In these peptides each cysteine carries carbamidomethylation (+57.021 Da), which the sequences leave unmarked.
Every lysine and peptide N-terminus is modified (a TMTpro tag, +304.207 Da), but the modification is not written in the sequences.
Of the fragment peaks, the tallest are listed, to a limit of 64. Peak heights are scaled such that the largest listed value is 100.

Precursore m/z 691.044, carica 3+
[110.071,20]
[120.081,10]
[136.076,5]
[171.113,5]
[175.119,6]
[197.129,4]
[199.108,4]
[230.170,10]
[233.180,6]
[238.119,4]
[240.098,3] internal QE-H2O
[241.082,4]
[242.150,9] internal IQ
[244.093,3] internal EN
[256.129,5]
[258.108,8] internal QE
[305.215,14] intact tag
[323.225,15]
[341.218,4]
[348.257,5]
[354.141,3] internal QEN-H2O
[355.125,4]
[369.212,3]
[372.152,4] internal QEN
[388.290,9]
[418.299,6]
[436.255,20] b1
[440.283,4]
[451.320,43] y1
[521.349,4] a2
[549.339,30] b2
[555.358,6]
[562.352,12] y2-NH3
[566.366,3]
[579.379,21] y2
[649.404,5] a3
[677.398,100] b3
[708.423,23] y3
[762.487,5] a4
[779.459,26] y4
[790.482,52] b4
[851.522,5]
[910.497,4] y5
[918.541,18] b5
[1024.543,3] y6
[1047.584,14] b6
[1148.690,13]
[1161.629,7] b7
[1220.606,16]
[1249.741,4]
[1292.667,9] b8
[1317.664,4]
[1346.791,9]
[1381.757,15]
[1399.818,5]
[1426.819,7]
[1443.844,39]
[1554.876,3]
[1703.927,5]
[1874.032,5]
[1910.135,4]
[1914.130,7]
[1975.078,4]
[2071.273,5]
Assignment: MIQIQENMAEQK [0.99]
Molecular formula: C76[13C]14H153N19[15N]4O27S2
Explained intensity: 60%
Cleavages seen: 11 of 11
From protein: PHD finger protein 14 (Phf14, A0A0G2K7P2)
Location: 622-633
Order not shown by the fragments: none

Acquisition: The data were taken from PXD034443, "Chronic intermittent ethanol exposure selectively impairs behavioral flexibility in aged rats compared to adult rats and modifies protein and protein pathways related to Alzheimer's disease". Organism of origin: Rattus norvegicus. The sample: material: hippocampus; time: aged (70 weeks old at start); tmt mix: ethanol gavage and water gavage rats; fraction: 4. Digestion of the proteins employed trypsin. Source instrument: Q Exactive HF.